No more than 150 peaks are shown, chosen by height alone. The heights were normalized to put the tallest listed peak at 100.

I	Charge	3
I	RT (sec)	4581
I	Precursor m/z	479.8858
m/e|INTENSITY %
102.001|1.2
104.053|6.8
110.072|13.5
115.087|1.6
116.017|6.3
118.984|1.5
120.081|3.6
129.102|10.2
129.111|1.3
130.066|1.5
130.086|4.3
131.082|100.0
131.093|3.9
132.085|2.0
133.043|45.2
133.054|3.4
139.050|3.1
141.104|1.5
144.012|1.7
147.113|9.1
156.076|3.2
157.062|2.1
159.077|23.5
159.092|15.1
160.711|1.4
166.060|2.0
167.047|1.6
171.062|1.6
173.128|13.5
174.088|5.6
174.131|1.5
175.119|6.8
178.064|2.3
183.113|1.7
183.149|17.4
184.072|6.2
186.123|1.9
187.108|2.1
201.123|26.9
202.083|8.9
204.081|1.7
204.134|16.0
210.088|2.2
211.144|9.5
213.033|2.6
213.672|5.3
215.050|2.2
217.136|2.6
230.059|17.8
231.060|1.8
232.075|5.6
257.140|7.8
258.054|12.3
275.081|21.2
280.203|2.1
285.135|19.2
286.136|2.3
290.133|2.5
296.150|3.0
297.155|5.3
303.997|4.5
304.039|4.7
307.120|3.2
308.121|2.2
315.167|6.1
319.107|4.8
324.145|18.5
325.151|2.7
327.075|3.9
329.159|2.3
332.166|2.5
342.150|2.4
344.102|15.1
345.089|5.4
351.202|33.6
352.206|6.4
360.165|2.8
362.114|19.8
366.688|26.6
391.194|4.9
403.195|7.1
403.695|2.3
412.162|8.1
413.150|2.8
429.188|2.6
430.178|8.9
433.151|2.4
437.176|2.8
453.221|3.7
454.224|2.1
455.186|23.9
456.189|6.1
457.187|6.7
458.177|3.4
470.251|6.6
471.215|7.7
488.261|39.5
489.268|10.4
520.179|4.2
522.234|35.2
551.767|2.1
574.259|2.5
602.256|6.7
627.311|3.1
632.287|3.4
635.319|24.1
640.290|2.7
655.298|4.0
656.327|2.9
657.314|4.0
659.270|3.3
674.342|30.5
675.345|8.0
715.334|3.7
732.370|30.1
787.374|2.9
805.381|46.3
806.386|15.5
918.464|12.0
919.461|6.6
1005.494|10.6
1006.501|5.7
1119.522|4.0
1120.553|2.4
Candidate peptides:
* SAC(+57.02)NSIMWHFGK [almost certain]
PTMs: carbamidomethylation on C3; Elemental formula: C63H92N18O17S2; Theoretical neutral mass: 1436.6329 Da; Precursor mass error: +1.8 ppm; Backbone bonds with an ion: 10 of 11; Protein's organism: Helicobacter cinaedi
Identified fragments: 131.082 a2, 805.381 y6, 133.043 immonium C(cam), 488.261 y4, 351.202 y3, 674.342 y5, 455.186 int(MWH), 159.077 b2, 362.114 int(C(+57.02)NS), 204.134 y2, 806.386 y6 13C, 159.092 immonium W, 344.102 int(C(+57.02)NS-H2O), 110.072 immonium H, 918.464 y7, 1005.494 y8, 489.268 y4 13C, 129.102 y1-H2O, 147.113 y1, 675.345 y5 13C, 471.215 int(WHF), 403.195 y6(2+), 104.053 immonium M, 602.256 int(MWHF), 470.251 y4-H2O, 919.461 y7 13C, 352.206 y3 13C, 315.167 int(NSI), 456.189 int(MWH) 13C, 1006.501 y8 13C, 297.155 int(NSI-H2O), 319.107 b3, 130.086 y1-NH3, 520.179 b5, 657.314 y5-NH3, 120.081 immonium F, 640.290 y10(2+), 332.166 int(SIM), 433.151 b4, 329.159 y5-NH3(2+), 403.695 y6(2+) 13C, 187.108 y2-NH3, 132.085 a2 13C, 186.123 y2-H2O
Likely interfering peptide: DIPLMTDR, charge 2, m/z 480.75; its peaks: 175.119 y1, 391.194 y3, 522.234 y4, 635.319 y5, 732.370 y6

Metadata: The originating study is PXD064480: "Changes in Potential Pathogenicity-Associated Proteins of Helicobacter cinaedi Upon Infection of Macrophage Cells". Sample: Helicobacter cinaedi CCUG 18818 = ATCC BAA-847. Experimental condition: strain: ATCC BAA-847. Digestion protease: trypsin. Acquisition was done on Q Exactive HF.